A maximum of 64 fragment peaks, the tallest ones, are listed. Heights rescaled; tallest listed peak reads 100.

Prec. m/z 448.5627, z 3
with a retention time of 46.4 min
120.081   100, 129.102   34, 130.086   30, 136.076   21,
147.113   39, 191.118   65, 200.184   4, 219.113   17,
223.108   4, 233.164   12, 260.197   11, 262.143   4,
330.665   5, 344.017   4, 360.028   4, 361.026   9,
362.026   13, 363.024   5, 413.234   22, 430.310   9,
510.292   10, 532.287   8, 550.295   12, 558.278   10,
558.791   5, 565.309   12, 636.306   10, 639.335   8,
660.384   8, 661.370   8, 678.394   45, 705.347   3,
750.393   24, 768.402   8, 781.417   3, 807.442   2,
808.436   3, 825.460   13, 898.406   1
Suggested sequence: WRQSFESYLK (confidence 99%)
Monoisotopic mass: 1342.6670 Da | Mass error: -0.5 ppm | Explained intensity: 44% | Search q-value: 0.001 | Source protein: Integrator complex subunit 6 (Ints6, Q6PCM2) | Organism: Mus musculus | Observed mass: 1342.666 Da | Stretches of unproven order: W1-S4, S7-Y8
Ions assigned: 120.08 [Imm-F], 129.10 [y1-H2O+], 130.09 [y1-NH3+], 136.08 [Imm-Y], 147.11 [y1+], 260.20 [y2+], 510.29 [y4+], 558.28 [b4+], 639.34 [y5+], 705.35 [b5+]

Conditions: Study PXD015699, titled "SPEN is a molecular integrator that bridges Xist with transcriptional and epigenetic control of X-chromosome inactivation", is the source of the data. The analysed material came from Mus musculus. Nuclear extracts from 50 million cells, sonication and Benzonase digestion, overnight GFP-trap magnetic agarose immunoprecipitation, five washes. The sample: material: nuclear extract; extract: GFP-trap immunoprecipitate. Protein digestion was performed with trypsin. Acquired on Q Exactive HF-X with HCD.